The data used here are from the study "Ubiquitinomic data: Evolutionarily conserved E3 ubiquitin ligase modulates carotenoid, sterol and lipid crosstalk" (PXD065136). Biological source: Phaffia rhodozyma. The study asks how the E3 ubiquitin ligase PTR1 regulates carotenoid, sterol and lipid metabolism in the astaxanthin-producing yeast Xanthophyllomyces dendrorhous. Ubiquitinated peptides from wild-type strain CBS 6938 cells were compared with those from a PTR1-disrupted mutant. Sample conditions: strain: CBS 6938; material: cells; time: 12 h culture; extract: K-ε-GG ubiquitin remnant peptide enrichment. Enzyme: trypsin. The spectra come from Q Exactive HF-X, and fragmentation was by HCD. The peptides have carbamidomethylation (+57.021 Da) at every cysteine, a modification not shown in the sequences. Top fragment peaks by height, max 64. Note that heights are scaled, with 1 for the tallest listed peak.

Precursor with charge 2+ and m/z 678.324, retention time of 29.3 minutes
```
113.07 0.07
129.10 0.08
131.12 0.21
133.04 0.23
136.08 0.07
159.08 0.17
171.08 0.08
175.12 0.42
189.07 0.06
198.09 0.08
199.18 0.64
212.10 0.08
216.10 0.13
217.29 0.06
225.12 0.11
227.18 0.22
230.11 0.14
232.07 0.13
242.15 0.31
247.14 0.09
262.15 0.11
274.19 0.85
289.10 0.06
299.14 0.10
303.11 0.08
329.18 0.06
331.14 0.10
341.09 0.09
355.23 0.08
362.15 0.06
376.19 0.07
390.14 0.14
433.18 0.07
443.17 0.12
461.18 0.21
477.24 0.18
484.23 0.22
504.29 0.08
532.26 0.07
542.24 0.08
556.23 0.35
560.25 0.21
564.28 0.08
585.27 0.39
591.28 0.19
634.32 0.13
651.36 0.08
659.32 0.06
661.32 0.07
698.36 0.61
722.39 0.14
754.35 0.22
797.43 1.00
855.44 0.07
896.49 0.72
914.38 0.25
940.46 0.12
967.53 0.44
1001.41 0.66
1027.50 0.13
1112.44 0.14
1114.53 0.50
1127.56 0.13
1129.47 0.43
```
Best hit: LIQSCYNTNSR (confidence 0.99)
Modified residues: only the fixed ones | Elemental formula: C55H90N18O20S | Monoisotopic mass: 1354.6299 Da | Bonds covered: 9 of 10 | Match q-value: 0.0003 | Organism: Phaffia rhodozyma | Observed mass: 1354.633 Da
Fragment assignments: 175.12 = y1 | 262.15 = y2 | 376.19 = y3 | 477.24 = y4 | 591.28 = y5 | 754.35 = y6 | 914.38 = y7 | 1001.41 = y8 | 1129.47 = y9 | 227.18 = b2 | 355.23 = b3 | 1112.44 = y9-NH3 | 556.23 = y9-H2O²⁺ | 585.27 = b5-NH3 | 199.18 = a2 | 329.18 = int(IQS) | 133.04 = imm. C(cam) | 136.08 = imm. Y
Another precursor seems to contribute: TGACAVVITGHDR/2 at m/z 678.84, with 159.08 = b2 | 230.11 = b3 | 390.14 = b4 | 461.18 = b5 | 484.23 = y4 | 560.25 = b6 | 659.32 = b7 | 698.36 = y6 | 797.43 = y7 | 896.49 = y8 | 967.53 = y9 | 1127.56 = y10